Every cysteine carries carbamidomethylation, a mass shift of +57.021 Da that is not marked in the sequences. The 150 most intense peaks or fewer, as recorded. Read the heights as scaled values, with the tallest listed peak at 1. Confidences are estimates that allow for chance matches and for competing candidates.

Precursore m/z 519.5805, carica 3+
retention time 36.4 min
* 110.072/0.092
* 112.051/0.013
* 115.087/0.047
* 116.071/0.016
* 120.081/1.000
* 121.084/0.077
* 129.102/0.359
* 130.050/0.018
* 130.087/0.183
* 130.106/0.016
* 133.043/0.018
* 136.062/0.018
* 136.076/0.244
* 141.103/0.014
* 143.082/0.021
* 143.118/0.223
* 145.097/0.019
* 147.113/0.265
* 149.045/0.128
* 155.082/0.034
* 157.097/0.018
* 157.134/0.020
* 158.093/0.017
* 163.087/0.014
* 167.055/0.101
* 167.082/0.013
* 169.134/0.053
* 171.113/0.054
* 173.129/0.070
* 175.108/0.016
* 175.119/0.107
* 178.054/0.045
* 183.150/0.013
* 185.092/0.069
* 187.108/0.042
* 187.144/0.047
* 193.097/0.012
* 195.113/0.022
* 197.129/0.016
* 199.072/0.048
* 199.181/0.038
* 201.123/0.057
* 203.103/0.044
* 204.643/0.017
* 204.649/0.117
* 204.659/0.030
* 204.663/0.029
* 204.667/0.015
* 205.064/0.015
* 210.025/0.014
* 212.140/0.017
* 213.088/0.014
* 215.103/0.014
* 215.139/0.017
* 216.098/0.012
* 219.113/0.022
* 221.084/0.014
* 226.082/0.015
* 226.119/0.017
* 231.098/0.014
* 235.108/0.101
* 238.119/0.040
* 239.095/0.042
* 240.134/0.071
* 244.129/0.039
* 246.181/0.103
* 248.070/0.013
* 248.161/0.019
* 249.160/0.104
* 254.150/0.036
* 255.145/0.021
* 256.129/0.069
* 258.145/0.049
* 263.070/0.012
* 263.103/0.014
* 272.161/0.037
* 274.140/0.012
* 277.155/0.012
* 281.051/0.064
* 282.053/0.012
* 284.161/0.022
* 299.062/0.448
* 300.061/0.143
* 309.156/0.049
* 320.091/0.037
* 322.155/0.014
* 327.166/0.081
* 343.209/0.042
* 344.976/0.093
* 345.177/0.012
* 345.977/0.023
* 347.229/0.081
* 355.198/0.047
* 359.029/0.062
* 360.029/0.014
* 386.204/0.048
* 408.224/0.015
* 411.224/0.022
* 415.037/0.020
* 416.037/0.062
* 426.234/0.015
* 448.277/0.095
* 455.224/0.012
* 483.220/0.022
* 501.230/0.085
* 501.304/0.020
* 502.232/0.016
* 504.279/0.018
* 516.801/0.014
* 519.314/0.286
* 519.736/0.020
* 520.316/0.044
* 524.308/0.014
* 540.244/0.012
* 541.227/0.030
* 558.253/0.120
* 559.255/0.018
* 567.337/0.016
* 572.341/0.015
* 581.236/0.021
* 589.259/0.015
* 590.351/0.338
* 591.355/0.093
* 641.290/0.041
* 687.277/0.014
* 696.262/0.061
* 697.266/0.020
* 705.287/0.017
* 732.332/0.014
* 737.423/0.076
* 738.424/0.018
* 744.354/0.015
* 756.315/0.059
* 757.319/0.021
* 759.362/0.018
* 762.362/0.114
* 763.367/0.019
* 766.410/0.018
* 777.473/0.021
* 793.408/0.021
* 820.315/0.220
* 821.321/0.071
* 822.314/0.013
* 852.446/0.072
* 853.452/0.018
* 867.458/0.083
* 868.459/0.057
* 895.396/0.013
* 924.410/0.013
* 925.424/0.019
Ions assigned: imm(F) (120.081); imm(F) M+1 (121.084); y1-H2O (129.102); y1-NH3 (130.087); y1-H2O M+1 (130.106); y1 (147.113); b3-NH3^2 (185.092); int. AAT-H2O (226.119); b2-H2O (240.134); int. AAT (244.129); y2 (246.181); int. ATT-H2O (256.129); b2 (258.145); int. ATT (274.140); int. DGM[Oxidation] (320.091); int. AATT (345.177); y3 (347.229); b3 (386.204); y4 (448.277); b4-H2O (483.220); b4 (501.230); y5-H2O (501.304); b4 M+1 (502.232); b5-H2O (540.244); b5-NH3 (541.227); b5 (558.253); b5 M+1 (559.255); y6-H2O (572.341); y6 (590.351); y6 M+1 (591.355); y12-H2O^2 (641.290); b6-H2O (687.277); b6 (705.287); y7 (737.423); y7 M+1 (738.424); b7-CH4SO (756.315); b7-CH4SO M+1 (757.319); b7 (820.315); b7 M+1 (821.321); y8 (852.446); y8 M+1 (853.452)
Top candidate: KEQDGM[Oxidation]DFAATTVK - 0.99
Molecular formula: C65H105N17O25S | Monoisotopic mass: 1555.7188 Da | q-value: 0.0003 | Peptide ends: one end was not made by the enzyme | Order not fixed by the main ion series: K1-E2

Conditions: The proteins were cleaved with trypsin. Instrument used: Q Exactive.